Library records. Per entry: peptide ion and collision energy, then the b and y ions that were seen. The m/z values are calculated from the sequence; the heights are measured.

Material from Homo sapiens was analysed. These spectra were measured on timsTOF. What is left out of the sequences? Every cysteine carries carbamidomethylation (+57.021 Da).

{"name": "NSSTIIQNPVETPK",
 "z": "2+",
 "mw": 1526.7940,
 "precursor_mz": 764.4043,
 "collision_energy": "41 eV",
 "x": [289.11,345.21,390.16,474.26,503.25,616.33,670.38,744.39,784.42,858.43,912.48,1025.56,1138.65,1239.69,1326.73],
 "height": [288,479,134,319,386,242,999,494,293,180,669,577,170,304,134],
 "ion": ["b3","y3","b4","y4","b5","b6","y6","b7","y7","b8","y8","y9","y10","y11","y12"]}

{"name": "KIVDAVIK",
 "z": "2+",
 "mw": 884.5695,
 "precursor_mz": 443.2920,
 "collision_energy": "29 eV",
 "x": [242.19,260.20,341.25,359.27,430.30,456.28,527.32,545.33,626.39,644.40,739.47,757.48],
 "height": [438,164,459,534,622,287,759,794,280,999,376,931],
 "ion": ["b2","y2","b3","y3","y4","b4","b5","y5","b6","y6","b7","y7"]}

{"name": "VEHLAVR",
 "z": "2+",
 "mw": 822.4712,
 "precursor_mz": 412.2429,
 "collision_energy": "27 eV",
 "x": [274.19,345.22,366.18,458.31,479.26,550.30,595.37,724.41],
 "height": [978,584,744,553,999,924,691,648],
 "ion": ["y2","y3","b3","y4","b4","b5","y5","y6"]}

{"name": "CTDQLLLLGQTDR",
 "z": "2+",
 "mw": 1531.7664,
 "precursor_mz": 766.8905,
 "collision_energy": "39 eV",
 "x": [505.17,576.27,618.26,689.36,731.34,802.44,844.42,915.53,1028.61],
 "height": [781,310,230,999,896,873,126,459,562],
 "ion": ["b4","y5","b5","y6","b6","y7","b7","y8","y9"]}

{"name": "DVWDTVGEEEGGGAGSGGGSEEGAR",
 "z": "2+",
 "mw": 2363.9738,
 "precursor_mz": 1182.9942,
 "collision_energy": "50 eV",
 "x": [401.18,516.21,561.26,617.26,716.33,762.34,773.35,819.36,902.39,906.39,963.41,1031.43,1034.45,1091.47,1148.49,1160.47,1205.51,1217.50,1331.54,1334.56,1463.60],
 "height": [791,531,343,999,833,375,749,603,395,229,250,333,291,801,395,406,749,677,260,250,541],
 "ion": ["b3","b4","y5","b5","b6","y8","b7","y9","b8","y10","y11","b9","y12","y13","y14","b10","y15","b11","b13","y16","y17"]}

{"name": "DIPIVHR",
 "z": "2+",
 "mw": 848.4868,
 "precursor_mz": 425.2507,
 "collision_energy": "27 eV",
 "x": [312.18,326.17,411.25,524.33,621.38],
 "height": [196,396,729,384,999],
 "ion": ["y2","b3","y3","y4","y5"]}

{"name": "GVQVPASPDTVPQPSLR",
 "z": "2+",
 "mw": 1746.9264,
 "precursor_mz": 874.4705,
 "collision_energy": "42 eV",
 "x": [285.16,384.22,472.29,481.28,552.31,639.35,697.40,796.47,897.52,1012.54,1051.54,1109.59,1196.63,1267.66,1364.72],
 "height": [630,523,999,248,288,362,603,309,952,590,201,375,355,141,603],
 "ion": ["b3","b4","y4","b5","b6","b7","y6","y7","y8","y9","b11","y10","y11","y12","y13"]}

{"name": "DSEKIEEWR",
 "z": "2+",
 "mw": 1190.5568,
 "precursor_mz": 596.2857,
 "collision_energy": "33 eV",
 "x": [332.11,361.20,490.24,573.29,619.28,732.37,989.51],
 "height": [570,507,156,539,211,999,390],
 "ion": ["b3","y2","y3","b5","y4","y5","y7"]}

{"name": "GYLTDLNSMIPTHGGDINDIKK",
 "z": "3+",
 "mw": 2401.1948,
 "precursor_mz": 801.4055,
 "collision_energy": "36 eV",
 "x": [275.21,334.18,388.29,423.24,435.22,548.79,550.25,599.31,617.36,647.84,663.33,704.38,730.45,769.90,777.38,813.42,870.44,902.49,926.98,950.45,959.52,984.50,995.45,1035.02,1091.56,1108.53,1294.68],
 "height": [999,619,512,801,405,809,305,719,454,462,215,503,396,726,578,768,669,462,636,355,248,371,371,487,314,322,438],
 "ion": ["y2","b3","y3","y7++","b4","y10++","b5","y11++","y5","y12++","b6","y13++","y6","y14++","b7","y15++","y16++","y8","y17++","b18++","y9","y18++","b9","y19++","y20++","b10","y12"]}

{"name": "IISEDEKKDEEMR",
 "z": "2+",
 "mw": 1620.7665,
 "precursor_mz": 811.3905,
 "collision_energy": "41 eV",
 "x": [564.24,679.27,807.37,935.46,943.51],
 "height": [825,999,453,511,999],
 "ion": ["y4","y5","y6","y7","b8"]}

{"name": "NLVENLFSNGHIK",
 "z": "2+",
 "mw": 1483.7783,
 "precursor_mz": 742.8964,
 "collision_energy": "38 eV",
 "x": [228.13,456.25,570.29,683.37,802.42,915.50,1029.55],
 "height": [604,889,560,911,538,999,549],
 "ion": ["b2","b4","b5","b6","y7","y8","y9"]}